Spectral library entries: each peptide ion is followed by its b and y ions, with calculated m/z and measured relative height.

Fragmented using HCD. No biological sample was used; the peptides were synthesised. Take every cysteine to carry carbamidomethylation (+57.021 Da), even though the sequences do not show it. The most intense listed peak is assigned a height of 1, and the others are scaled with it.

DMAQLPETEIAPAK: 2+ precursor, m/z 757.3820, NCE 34
147.11, int 0.59 "y1"
218.15, int 0.13 "y2"
247.07, int 0.98 "b2"
315.20, int 0.66 "y3"
318.11, int 0.43 "b3"
386.24, int 0.46 "y4"
446.17, int 0.17 "b4"
559.25, int 0.09 "b5"
729.41, int 0.15 "y7"
955.51, int 1.00 "y9"

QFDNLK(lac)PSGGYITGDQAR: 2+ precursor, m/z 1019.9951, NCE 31
175.12, int 0.04 "y1"
246.16, int 0.01 "y2"
276.13, int 0.05 "b2"
374.21, int 0.08 "y3"
391.16, int 0.04 "b3"
489.24, int 0.02 "y4"
505.20, int 0.06 "b4"
519.25, int 0.01 "y10^2+"
546.26, int 0.04 "y5"
611.30, int 0.04 "y12^2+"
618.29, int 0.13 "b5"
647.31, int 0.05 "y6"
711.35, int 0.01 "y13^2+"
760.39, int 0.04 "y7"
818.40, int 0.07 "b6"
897.42, int 0.01 "b16^2+"
915.46, int 0.01 "b7"
923.46, int 0.01 "y8"
980.48, int 0.04 "y9"
1002.49, int 0.06 "b8"
1037.50, int 0.07 "y10"
1124.53, int 0.05 "y11"
1221.59, int 1.00 "y12"
1279.60, int 0.01 "b11"
1392.68, int 0.01 "b12"
1421.70, int 0.13 "y13"
1534.79, int 0.04 "y14"
1763.86, int 0.02 "y16"

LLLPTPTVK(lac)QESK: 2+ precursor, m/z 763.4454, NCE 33
147.11, int 0.06 "y1"
227.18, int 0.92 "b2"
234.14, int 0.07 "y2"
340.26, int 0.05 "b3"
363.19, int 0.02 "y3"
491.25, int 0.07 "y4"
494.77, int 0.64 "y8^2+"
545.29, int 0.09 "y9^2+"
593.82, int 0.12 "y10^2+"
650.36, int 0.08 "y11^2+"
691.36, int 0.18 "y5"
790.43, int 0.13 "y6"
891.48, int 0.10 "y7"
988.53, int 1.00 "y8"
1089.58, int 0.14 "y9"
1186.63, int 0.88 "y10"
1299.72, int 0.08 "y11"